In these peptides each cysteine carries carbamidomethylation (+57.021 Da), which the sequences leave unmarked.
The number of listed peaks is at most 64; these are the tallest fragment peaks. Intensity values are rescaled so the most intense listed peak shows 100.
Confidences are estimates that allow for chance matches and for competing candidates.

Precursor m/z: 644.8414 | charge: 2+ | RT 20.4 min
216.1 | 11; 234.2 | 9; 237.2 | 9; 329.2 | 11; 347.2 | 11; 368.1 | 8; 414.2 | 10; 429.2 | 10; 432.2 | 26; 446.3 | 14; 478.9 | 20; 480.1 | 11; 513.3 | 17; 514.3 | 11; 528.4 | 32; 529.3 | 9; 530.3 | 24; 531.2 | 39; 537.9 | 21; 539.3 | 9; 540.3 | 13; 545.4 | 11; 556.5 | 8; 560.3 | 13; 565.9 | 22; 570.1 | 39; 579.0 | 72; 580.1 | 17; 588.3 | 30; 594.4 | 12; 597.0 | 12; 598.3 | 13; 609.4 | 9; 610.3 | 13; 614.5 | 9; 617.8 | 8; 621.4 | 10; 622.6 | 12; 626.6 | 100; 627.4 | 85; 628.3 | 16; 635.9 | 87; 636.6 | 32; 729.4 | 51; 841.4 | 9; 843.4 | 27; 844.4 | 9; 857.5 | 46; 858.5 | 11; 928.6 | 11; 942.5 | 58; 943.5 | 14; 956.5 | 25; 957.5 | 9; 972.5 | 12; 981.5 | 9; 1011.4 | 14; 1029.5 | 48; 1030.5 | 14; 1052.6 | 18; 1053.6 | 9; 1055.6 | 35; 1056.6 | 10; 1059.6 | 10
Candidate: TGASDKPGEVSKL
How sure: almost certain, 99%
Elemental formula: C54H93N15O21; Precursor mass error: +0.9 ppm; Bonds covered: 9 of 12; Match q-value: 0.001; Protein match: Gamma-butyrobetaine dioxygenase (BBOX1, O75936); Position in protein: 153-165; Species: Homo sapiens; Observed mass: 1287.668 Da
Peak labels:
ion	m/z
b7^2 or y3-18	329.2
y3	347.2
b5-18	414.2
y4-17 or y8^2	429.2
b5	432.2
y4	446.3
b6	560.3
y11^2	565.9
y12^2	594.4
precursor-18^2	635.9
y7	729.4
b9	843.4
b9 iso1	844.4
y8	857.5
y8 iso1	858.5
b10	942.5
b10 iso1	943.5
y9	972.5
b11-18	1011.4
b11	1029.5
b11 iso1	1030.5
y10	1059.6

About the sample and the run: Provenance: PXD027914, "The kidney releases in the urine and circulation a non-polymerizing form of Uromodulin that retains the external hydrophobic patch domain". Organism: Homo sapiens. Recorded for this sample: method: Orbitrap Fusion Lumos, chymotrypsin digest, CID. Enzyme: chymotrypsin. Fragmentation technique: CID. MS2 resolution: low (0.5 m/z tolerance).